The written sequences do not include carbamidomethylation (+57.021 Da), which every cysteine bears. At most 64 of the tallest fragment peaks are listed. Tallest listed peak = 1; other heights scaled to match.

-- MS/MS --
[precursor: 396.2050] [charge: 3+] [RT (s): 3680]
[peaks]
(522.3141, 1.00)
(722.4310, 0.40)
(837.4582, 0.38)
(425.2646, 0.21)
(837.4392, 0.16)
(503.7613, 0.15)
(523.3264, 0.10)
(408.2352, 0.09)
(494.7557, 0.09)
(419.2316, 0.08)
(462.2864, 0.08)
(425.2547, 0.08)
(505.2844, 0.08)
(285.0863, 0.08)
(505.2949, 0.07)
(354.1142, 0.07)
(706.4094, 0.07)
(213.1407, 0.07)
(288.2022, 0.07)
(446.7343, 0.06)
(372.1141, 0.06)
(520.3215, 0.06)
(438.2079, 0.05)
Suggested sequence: YWDSLPHLR (0.99)
Elemental formula: C56H79N15O14
Calculated monoisotopic mass: 1185.5931 Da
Precursor mass error: +0.1 ppm
Bonds covered: 5 of 8
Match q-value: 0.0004
Observed mass: 1185.593 Da
Assigned peaks:
288.2022  y(2)+
425.2646  y(3)+
522.3141  y(4)+
722.4310  y(6)+
837.4582  y(7)+
419.2316  y(7)++
408.2352  y(3)-NH3+
505.2844  y(4)-NH3+
503.7613  y(8)-NH3++

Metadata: For digestion, trypsin was used. The mass spectrometer was timsTOF HT.